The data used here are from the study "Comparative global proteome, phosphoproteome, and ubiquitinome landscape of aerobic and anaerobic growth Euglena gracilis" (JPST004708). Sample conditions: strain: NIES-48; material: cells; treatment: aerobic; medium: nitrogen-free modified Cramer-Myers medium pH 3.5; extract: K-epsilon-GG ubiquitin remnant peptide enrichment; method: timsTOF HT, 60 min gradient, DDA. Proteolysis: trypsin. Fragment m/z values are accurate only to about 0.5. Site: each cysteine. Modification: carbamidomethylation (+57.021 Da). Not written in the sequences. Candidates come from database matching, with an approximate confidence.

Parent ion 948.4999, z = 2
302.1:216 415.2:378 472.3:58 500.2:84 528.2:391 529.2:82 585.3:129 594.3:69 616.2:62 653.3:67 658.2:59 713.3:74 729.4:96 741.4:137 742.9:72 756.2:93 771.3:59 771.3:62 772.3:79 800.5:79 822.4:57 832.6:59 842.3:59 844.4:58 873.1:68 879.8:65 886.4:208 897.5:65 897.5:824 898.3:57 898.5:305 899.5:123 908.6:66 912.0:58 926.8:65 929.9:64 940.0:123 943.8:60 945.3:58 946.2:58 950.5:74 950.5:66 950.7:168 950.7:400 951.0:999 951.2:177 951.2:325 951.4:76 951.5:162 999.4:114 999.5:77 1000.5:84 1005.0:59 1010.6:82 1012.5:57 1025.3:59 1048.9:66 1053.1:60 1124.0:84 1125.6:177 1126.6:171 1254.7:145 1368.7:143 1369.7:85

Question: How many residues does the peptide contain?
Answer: It has 18 residues.

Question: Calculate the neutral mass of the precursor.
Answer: A neutral mass of 1894.985 Da follows from (m/z − 1.00728) × 2.

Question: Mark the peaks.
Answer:
y4: 472.3
y7 +GAE: 729.4
y8 +A: 800.5
y9 +P: 897.5
y10 +L: 1010.6
y11 +D: 1125.6
y12 +E: 1254.7
y13 +N: 1368.7
y14 2+ +I: 741.4
b3 +DGE: 302.1
b4 +I: 415.2
b5 +I: 528.2
b7 +NE: 771.3
b8 +D: 886.4
b9 +L: 999.4
a5: 500.2
b5 isotope: 529.2
y13 isotope: 1369.7

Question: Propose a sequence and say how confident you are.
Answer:
- DGEIINEDLPAGAELIVK | 0.99